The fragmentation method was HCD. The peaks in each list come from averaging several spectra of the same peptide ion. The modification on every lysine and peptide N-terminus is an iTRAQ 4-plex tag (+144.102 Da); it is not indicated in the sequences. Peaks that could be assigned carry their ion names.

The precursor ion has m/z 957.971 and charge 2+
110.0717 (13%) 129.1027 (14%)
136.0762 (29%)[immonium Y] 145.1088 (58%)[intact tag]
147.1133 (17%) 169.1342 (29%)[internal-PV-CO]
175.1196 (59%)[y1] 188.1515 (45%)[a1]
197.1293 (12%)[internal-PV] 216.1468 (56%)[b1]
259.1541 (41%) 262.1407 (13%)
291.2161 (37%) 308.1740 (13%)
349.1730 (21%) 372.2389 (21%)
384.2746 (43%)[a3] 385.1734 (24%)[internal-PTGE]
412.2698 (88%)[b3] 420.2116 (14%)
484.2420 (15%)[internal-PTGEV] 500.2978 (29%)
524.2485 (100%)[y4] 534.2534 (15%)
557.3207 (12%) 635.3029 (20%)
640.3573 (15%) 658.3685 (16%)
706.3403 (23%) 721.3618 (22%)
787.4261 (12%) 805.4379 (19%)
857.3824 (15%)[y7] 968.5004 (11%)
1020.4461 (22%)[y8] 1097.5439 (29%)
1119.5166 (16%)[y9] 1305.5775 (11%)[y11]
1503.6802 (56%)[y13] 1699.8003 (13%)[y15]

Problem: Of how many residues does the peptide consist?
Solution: Number of residues: 16.

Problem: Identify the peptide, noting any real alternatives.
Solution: APVPTGEVYFADSFDR
Probability correct: 0.99

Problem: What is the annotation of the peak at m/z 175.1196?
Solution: At m/z 175.1196 the ion is y1, which denotes the last residue (R), charge 1+.